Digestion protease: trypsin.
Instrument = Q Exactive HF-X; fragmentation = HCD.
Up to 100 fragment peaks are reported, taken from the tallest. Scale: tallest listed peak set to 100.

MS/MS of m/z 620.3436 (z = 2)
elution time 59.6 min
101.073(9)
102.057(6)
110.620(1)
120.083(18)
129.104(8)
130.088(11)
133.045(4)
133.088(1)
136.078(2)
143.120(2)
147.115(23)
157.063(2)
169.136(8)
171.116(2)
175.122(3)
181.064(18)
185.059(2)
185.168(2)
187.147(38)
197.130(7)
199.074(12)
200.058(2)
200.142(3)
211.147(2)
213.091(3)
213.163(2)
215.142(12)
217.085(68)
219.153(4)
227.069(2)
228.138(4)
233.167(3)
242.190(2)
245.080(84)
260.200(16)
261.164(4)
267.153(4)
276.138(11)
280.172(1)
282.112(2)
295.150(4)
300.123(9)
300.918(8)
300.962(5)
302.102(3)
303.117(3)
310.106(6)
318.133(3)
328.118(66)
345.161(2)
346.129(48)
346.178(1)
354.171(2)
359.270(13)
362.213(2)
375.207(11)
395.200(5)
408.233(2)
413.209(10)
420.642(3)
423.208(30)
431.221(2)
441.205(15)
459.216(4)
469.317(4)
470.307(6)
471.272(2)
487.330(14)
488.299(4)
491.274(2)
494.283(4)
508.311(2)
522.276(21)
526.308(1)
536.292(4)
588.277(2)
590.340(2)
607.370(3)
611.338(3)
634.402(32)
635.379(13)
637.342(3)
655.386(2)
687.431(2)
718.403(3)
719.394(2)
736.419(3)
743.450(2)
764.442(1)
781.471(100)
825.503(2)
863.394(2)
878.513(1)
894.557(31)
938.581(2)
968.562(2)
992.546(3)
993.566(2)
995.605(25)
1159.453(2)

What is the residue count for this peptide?
Length: 10 residues.

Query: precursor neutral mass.
That works out to 1238.673 Da: (m/z − 1.00728) × 2.

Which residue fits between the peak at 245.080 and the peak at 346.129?
Taking the difference yields 101.049, in agreement with threonine (T), residue mass 101.048.

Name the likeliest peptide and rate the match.
DETIFFQVIK 0.99

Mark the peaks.
101.073,imm(Q)
102.057,imm(E)
120.083,imm(F)
129.104,y1-H2O
130.088,y1-NH3
147.115,y1
185.168,internal VI-CO
187.147,internal TI-CO
197.130,internal TI-H2O
200.142,internal QV-CO
213.163,internal VI
215.142,internal TI
217.085,a2
227.069,b2-H2O
228.138,internal QV
233.167,internal IF-CO
242.190,y2-H2O
245.080,b2
260.200,y2
261.164,internal IF
267.153,internal FF-CO
276.138,internal FQ
295.150,internal FF
318.133,a3
328.118,b3-H2O
346.129,b3
359.270,y3
362.213,internal TIF
375.207,internal FQV
408.233,internal IFF
423.208,internal FFQ
431.221,a4
441.205,b4-H2O
459.216,b4
469.317,y4-H2O
470.307,y4-NH3
487.330,y4
522.276,internal FFQV
536.292,internal IFFQ
588.277,b5-H2O
611.338,precursor-H2O++
634.402,y5
764.442,y6-NH3
781.471,y6
894.557,y7
995.605,y8

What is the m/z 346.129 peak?
You are looking at b3 at m/z 346.129, which corresponds to the first 3 residues (DET), charge 1+.